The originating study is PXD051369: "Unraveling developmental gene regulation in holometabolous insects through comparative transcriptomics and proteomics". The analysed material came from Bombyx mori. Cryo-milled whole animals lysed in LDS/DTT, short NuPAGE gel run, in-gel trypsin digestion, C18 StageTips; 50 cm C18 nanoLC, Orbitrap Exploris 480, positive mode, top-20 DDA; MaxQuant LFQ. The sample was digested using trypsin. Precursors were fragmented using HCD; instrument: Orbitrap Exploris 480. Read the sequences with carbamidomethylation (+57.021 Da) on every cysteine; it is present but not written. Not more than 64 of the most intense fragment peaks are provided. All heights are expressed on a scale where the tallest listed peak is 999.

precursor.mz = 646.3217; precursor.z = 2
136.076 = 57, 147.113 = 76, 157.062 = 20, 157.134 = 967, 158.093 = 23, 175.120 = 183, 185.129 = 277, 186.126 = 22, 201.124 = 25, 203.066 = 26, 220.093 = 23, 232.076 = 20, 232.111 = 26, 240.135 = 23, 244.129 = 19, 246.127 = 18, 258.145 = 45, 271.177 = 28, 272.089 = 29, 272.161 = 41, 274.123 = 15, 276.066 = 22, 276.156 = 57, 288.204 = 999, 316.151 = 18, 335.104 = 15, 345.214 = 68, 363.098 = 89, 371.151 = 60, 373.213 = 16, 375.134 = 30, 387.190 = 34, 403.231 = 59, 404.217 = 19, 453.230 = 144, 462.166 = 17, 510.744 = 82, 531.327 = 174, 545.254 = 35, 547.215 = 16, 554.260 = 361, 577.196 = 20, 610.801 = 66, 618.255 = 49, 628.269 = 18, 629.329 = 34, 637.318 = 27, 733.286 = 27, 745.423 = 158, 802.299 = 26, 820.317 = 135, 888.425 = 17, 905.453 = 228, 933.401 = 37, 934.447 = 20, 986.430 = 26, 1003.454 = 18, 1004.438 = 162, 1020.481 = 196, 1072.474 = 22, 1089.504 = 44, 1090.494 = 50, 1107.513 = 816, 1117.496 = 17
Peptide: AISDCVDKDLR (0.99)
Calculated mass: 1290.6238 Da
Cleavages seen: 9 of 10
Source protein: Uncharacterized protein (A0A8R2ALN4)
Location: 95-105
Species: Bombyx mori
Observed mass: 1290.629 Da
Order not shown by the fragments: V6-D7
Annotated peaks: 175.12 is y1, 288.20 is y2, 403.23 is y3, 531.33 is y4, 745.42 is y6, 373.21 is y6^2, 905.45 is y7, 453.23 is y7^2, 1020.48 is y8, 510.74 is y8^2, 1107.51 is y9, 554.26 is y9^2, 610.80 is y10^2, 185.13 is b2, 272.16 is b3, 387.19 is b4, 547.22 is b5, 1004.44 is b9, 158.09 is y1-NH3, 271.18 is y2-NH3, 629.33 is y5-NH3, 888.43 is y7-NH3, 1003.45 is y8-NH3, 1089.50 is y9-H2O, 1090.49 is y9-NH3, 545.25 is y9-H2O^2, 986.43 is b9-H2O, 157.13 is a2, 637.32 is prec-H2O^2, 201.12 is internal IS, 203.07 is internal SD, 244.13 is internal DK, 276.07 is internal DC, 316.15 is internal ISD, 363.10 is internal SDC, 375.13 is internal DCV, 462.17 is internal SDCV